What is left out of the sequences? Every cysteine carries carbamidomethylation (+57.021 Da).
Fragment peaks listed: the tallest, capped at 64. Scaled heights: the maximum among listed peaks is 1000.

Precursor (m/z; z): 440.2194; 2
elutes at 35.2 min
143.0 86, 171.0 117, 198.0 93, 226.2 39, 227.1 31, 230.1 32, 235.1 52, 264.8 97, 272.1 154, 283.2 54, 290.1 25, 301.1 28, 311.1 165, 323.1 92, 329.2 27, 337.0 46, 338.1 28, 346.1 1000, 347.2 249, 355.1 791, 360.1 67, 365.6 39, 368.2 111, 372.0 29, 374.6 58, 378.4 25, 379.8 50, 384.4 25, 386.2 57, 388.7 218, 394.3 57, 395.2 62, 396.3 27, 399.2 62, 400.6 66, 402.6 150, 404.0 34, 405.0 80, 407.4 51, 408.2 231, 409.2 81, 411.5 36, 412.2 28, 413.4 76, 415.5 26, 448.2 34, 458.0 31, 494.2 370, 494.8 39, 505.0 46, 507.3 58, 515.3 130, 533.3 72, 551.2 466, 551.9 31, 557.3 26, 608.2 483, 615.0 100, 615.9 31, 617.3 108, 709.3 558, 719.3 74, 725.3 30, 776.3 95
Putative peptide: GLTGGFGS(+27.99)R
Confidence: probable
Elemental formula: C37H58N12O13
Calculated mass: 878.4246 Da
Mass error: -0.4 ppm
Matched intensity: 64%
Backbone bonds with an ion: 6 of 8
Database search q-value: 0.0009
Neutral mass: 878.424 Da
Residues whose order the peaks leave open: G1-L2, S8-R9
Fragment assignments: 290.1 y2; 347.2 y3; 494.2 y4; 551.2 y5; 608.2 y6; 709.3 y7; 355.1 y7++; 171.0 b2; 272.1 b3; 329.2 b4; 386.2 b5; 346.1 y7-H2O++; 402.6 y8-H2O++; 311.1 b4-H2O; 368.2 b5-H2O; 515.3 b6-H2O; 143.0 a2; 301.1 a4

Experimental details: Species in the dataset: Mus musculus and Rattus norvegicus. Sample conditions: material: brain membrane fraction; treatment: affinity purification with anti-GBRA1; method: Orbitrap Elite, CID top10. Peptides were generated by digestion with trypsin. Fragments were measured at unit resolution, so match them within 0.5 m/z.